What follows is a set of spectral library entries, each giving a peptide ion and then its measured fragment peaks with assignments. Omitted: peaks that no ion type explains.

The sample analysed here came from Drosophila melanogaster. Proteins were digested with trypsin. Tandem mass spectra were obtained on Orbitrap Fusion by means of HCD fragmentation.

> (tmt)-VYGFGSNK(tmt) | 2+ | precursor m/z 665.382
120.081 2 imm. F
136.076 2 imm. Y
230.170 100 whole tag
301.243 33 a1
329.238 36 b1
376.275 17 y1
464.306 4 a2
473.291 2 y2-17
490.318 9 y2
492.301 16 b2
549.323 14 b3
577.350 7 y3
634.371 19 y4
656.375 3 precursor-18^2
668.396 8 a4
696.391 8 b4
753.412 6 b5
781.440 8 y5
812.450 3 a6
838.461 25 y6
840.443 4 b6
926.494 2 a7
954.487 5 b7
983.515 2 y7-18
984.500 2 y7-17
1001.524 37 y7
Estimated confidence: 99%

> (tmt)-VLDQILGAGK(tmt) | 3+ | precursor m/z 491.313
171.113 3 int LG
230.170 18 whole tag
244.092 1 int DQ
301.243 4 a1
329.238 12 b1
376.275 13 y1
414.327 1 a2
433.296 38 y2
442.322 11 b2
504.333 17 y3
557.349 56 b3
561.355 80 y4
657.412 14 y5-17
674.439 19 y5
685.407 100 b4
770.497 9 y6-17
798.491 30 b5
Estimated confidence: 99%

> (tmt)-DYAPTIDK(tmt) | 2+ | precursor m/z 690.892
136.076 5 imm. Y
230.170 100 whole tag
345.196 56 b1
376.275 81 y1
427.218 5 int PTID
480.265 22 a2
491.302 17 y2
508.260 45 b2
551.302 16 a3
579.297 52 b3
604.386 9 y3
681.886 3 precursor-18^2
705.434 6 y4
749.399 4 a5
777.397 10 b5
784.475 3 y5-18
802.486 56 y5
862.485 3 a6
873.525 17 y6
890.482 7 b6
1005.508 17 b7
1036.586 10 y7
Estimated confidence: 99%

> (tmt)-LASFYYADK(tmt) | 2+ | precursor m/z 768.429
120.081 3 imm. F
136.076 4 imm. Y
230.171 100 whole tag
315.260 21 a1
343.255 35 b1
359.250 1 y1-17
376.277 57 y1
386.298 6 a2
398.173 2 int SFY
414.293 24 b2
473.331 5 a3
483.315 4 b3-18
491.305 11 y2
501.326 23 b3
562.343 14 y3
620.400 8 a4
630.385 4 b4-18
648.395 14 b4
725.407 11 y4
783.465 5 a5
811.460 12 b5
888.472 6 y5
946.530 2 a6
974.525 4 b6
1035.542 2 y6
1045.563 2 b7
1122.575 3 y7
1160.591 5 b8
1193.613 4 y8
Estimated confidence: 99%

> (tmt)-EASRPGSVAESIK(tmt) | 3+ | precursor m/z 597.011
224.103 14 int PGS-18
230.170 100 whole tag
242.114 16 int PGS
331.218 14 a1
337.195 26 b4^2
359.213 27 b1
376.276 89 y1
430.250 16 b2
449.234 11 b7-17^2
489.360 30 y2
517.282 16 b3
576.392 71 y3
607.322 24 b10^2
607.824 35 b10^2 M+1
628.362 10 y10-17^2
650.839 21 b11^2
656.357 59 b4-17
673.384 9 b4
687.425 10 y4-18
705.435 41 y4
715.913 16 y12^2
776.472 55 y5
810.432 13 b6-17
875.541 10 y6
897.464 30 b7-17
1116.647 22 y9
1117.650 27 y9 M+1
Estimated confidence: 99%